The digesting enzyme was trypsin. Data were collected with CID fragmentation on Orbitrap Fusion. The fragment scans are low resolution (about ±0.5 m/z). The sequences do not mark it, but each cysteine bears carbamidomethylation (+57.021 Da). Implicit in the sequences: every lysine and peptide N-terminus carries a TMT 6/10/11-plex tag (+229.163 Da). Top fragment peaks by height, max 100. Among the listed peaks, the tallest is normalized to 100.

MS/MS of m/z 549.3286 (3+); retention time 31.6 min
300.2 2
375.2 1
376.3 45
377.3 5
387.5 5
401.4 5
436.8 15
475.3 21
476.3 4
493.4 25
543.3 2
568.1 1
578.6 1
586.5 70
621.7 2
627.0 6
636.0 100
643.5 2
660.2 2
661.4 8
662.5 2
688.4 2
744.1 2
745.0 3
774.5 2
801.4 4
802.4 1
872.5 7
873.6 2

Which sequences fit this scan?
LACNIALDAVK (secure)

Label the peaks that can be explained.
y1 376.3, y1 isotope 377.3, b5^2+ 401.4, b6^2+ 436.8, y2 475.3, y2 isotope 476.3, b7^2+ 493.4, precursor-H2O^3+ 543.3, b9^2+ 586.5, b10-H2O^2+ 627.0, b10^2+ 636.0, y4 661.4, y4 isotope 662.5, b4 688.4, y5 774.5, b5 801.4, b5 isotope 802.4, b6 872.5, b6 isotope 873.6

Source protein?
T-complex protein 1 subunit gamma (CCT3, P49368), residues 171 to 181.